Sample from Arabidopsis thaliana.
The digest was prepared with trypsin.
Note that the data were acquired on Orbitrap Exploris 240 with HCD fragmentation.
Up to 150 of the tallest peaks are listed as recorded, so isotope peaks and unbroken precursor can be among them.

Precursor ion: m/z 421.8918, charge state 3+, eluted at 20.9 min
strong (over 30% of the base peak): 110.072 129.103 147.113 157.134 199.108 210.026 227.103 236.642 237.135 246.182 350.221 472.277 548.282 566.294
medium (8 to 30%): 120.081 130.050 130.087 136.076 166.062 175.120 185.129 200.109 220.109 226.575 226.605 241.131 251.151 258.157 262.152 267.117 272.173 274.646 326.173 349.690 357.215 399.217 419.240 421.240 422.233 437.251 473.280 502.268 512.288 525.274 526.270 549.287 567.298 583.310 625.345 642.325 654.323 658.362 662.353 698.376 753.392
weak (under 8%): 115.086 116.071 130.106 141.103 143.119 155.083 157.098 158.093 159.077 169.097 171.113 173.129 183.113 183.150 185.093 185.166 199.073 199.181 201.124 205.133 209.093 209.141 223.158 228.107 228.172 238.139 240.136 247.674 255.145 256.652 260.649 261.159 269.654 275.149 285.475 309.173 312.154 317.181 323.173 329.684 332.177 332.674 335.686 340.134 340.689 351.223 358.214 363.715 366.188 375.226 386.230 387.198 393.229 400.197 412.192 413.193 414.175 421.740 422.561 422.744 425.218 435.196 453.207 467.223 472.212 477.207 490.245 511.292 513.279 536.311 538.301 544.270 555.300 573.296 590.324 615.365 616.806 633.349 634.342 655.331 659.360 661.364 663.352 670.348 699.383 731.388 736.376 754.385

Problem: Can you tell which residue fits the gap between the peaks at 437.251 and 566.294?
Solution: Observed difference: 129.043. Matching residue: glutamate (E). Residue mass: 129.043.

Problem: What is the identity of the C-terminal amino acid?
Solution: Lysine [K].

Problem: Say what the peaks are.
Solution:
imm. H 110.072
y1-H2O 129.103
y1-NH3 130.087
y1-H2O M+1 130.106
y1 147.113
internal IS-CO 173.129
internal IS-H2O 183.113
internal EP-CO 199.108
internal IS 201.124
internal EP-H2O 209.093
a2 209.141
internal HI-CO 223.158
internal EP 227.103
internal EP M+1 228.107
y2-H2O 228.172
y4²⁺ 236.642
b2 237.135
b2 M+1 238.139
y2 246.182
internal HI 251.151
b5-H2O²⁺ 274.646
b5-H2O²⁺ M+1 275.149
b6-H2O²⁺ 323.173
internal PEV 326.173
b6²⁺ 332.177
y6-H2O²⁺ 340.689
y6²⁺ 349.690
b3 350.221
b3 M+1 351.223
y3-H2O 357.215
y3 375.226
b4-H2O 419.240
b4 437.251
internal HISE 467.223
y4 472.277
y4 M+1 473.280
a5 538.301
b5-H2O 548.282
b5-H2O M+1 549.287
b5 566.294
b5 M+1 567.298
y5-H2O 583.310
y6 698.376
y6 M+1 699.383

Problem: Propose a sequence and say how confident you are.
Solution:
  VHISEPEPEVK (confident, 99%)

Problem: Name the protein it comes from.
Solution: Dehydrin ERD14 (ERD14, P42763), residues 56 to 66.

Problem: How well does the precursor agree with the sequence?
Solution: The deviation from the calculated m/z of 421.8908 is +2.3 ppm.